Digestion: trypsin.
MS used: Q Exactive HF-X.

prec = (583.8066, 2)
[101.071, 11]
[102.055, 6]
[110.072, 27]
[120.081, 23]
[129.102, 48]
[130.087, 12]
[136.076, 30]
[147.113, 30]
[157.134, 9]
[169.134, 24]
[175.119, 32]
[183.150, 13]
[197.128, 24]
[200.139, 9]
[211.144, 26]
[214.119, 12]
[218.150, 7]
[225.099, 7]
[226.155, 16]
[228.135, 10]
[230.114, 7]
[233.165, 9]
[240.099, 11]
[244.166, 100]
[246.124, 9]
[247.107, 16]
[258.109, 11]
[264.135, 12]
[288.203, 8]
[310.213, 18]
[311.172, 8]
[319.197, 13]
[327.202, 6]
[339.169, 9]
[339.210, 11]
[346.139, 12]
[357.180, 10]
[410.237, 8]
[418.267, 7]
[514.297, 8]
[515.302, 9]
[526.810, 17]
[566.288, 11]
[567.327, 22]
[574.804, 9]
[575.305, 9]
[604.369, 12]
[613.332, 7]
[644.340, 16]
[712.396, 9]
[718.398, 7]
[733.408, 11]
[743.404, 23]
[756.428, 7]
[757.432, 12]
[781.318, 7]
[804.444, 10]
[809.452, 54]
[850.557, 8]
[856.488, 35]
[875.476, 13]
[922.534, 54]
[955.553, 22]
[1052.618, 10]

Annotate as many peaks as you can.
147.113 is y1 +K | 218.150 is y2 +A | 319.197 is y3 +T | 418.267 is y4 +V | 604.369 is y6 +SV | 733.408 is y7 +E | 804.444 is y8 +A | 875.476 is y9 +A | 129.102 is y1-H2O | 130.087 is y1-NH3 | 200.139 is y2-H2O | 346.139 is b3-NH3 | 101.071 is a1 | 264.135 is a2 | 574.804 is p-H2O^2+ | 102.055 is imm E | 136.076 is imm Y | 575.305 is p-H2O^2+ iso1

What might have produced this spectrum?
QYAAESVVTAK
Conf.: 99%
Runners-up: none
Apparently also in the isolation window: IPVIVERDPK (2+, m/z 583.35): 211.144 is b2 | 244.166 is y2 | 310.213 is b3 | 644.340 is y5 | 743.404 is y6 | 856.488 is y7 | 922.534 is b8 | 955.553 is y8